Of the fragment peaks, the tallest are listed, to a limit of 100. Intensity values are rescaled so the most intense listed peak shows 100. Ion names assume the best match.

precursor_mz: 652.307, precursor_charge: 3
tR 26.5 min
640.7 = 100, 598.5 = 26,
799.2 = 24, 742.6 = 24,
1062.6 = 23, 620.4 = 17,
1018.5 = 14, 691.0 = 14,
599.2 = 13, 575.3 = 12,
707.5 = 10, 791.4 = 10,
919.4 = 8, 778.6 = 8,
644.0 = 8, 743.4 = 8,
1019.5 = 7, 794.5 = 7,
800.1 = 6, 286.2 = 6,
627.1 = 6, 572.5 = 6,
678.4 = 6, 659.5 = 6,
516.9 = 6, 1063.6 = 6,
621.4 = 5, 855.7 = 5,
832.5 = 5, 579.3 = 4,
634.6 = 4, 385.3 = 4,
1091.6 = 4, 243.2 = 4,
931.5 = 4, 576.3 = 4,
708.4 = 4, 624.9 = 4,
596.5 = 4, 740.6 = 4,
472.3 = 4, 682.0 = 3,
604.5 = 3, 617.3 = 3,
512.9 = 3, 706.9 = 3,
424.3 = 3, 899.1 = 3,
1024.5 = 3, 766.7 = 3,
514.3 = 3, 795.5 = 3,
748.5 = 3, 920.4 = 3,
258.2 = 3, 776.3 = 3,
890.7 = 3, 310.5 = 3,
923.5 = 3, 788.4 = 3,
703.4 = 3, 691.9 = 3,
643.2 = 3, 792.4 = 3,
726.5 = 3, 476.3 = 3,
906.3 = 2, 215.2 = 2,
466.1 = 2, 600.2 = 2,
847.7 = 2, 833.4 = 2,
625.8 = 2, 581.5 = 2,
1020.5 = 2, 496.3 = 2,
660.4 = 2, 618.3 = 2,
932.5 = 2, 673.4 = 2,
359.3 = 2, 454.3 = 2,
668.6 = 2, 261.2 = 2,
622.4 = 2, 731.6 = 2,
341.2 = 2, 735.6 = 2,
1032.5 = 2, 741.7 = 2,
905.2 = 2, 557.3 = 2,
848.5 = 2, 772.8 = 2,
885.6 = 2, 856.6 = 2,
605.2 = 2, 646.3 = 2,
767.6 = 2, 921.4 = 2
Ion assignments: y3 = 424.3, y5 = 620.4, y6 = 707.5, y7 = 794.5, y8 = 923.5, y9 = 1024.5, y12 2+ = 691.0, b5 = 476.3, b6 = 575.3, b7 = 703.4, b9 = 931.5, b10 = 1032.5, b6 M+1 = 576.3, y5 M+1 = 621.4, y6 M+1 = 708.4, y7 M+1 = 795.5, b9 M+1 = 932.5
Suggested sequence: ASDMAVQEVTESSPVYNK
Confidence: 0.99
Not ruled out: -
Monoisotopic mass: 1953.8990 Da; Bonds covered: 9 of 17; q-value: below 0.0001; Precursor neutral mass: 1953.899 Da

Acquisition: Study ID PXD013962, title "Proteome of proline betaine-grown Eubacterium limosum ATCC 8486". The sample comes from Eubacterium limosum. The sample: strain: ATCC 8486; material: cells; medium: defined medium with 50 mM proline betaine; treatment: growth substrate proline betaine. The peptides result from digestion with trypsin. Instrument for these spectra: Orbitrap Fusion. Fragments were measured at unit resolution, so match them within 0.5 m/z.